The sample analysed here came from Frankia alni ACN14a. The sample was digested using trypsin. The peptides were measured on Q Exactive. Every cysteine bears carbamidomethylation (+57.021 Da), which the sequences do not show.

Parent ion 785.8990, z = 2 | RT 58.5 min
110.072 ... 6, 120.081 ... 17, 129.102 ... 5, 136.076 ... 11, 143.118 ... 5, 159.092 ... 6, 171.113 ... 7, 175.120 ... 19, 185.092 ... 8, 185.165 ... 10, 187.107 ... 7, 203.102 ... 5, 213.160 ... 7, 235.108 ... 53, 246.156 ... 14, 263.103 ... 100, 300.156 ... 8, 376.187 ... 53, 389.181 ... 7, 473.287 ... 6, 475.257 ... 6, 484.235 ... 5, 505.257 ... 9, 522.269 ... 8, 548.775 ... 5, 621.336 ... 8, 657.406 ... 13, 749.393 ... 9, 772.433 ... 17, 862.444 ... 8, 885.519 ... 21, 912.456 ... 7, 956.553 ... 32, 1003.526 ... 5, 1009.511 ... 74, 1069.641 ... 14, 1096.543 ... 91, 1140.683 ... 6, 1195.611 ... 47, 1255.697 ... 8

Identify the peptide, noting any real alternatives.
DFIVSPYQVFEAR (prob. 99%)

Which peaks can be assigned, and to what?
120.08	imm F
136.08	imm Y
175.12	y1
185.09	SP internal
185.17	IV-CO internal
187.11	VS internal
213.16	IV internal
235.11	a2
246.16	y2
263.10	b2
376.19	b3
389.18	PYQ internal
475.26	b4
505.26	y8^2+
522.27	y4
548.78	y9^2+
621.34	y5
749.39	y6
912.46	y7
1009.51	y8
1096.54	y9
1195.61	y10

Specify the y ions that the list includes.
y1, y2, y4, y5, y6, y7, y8, y9 and y10.